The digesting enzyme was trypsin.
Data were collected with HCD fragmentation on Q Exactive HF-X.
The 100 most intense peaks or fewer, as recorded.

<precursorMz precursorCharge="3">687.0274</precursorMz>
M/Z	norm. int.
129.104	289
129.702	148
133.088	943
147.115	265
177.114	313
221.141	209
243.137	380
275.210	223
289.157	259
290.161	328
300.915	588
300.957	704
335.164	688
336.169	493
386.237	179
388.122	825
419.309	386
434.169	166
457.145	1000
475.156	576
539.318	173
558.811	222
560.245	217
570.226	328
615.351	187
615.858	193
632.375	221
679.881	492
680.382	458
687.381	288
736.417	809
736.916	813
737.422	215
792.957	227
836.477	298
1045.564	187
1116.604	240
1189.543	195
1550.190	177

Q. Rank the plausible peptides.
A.
1. (pyro)-QEM(ox)SLIELAYHILDEKK, confident

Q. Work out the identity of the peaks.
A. b4-H2O at 457.145, b3 at 388.122, y12++ M+1 at 736.916, y12++ at 736.417, b4 at 475.156, y11++ at 679.881, y11++ M+1 at 680.382, int IE at 243.137, b5-H2O at 570.226, y14++ at 836.477, y1-H2O at 129.104, y1 at 147.115, y9 at 1116.604, y13++ at 792.957, y2 at 275.210, y9++ at 558.811, y5 at 632.375, y12++ M+2 at 737.422, y10++ M+1 at 615.858, y8 at 1045.564, y10++ at 615.351, y3-H2O at 386.237

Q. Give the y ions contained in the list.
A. y1, y2, y5, y8, y9, y10, y11, y12, y13 and y14.

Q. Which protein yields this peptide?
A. Probable DNA-directed RNA polymerase subunit delta (rpoE, A0A1D2LST6, Brochothrix thermosphacta), residues 12 to 28.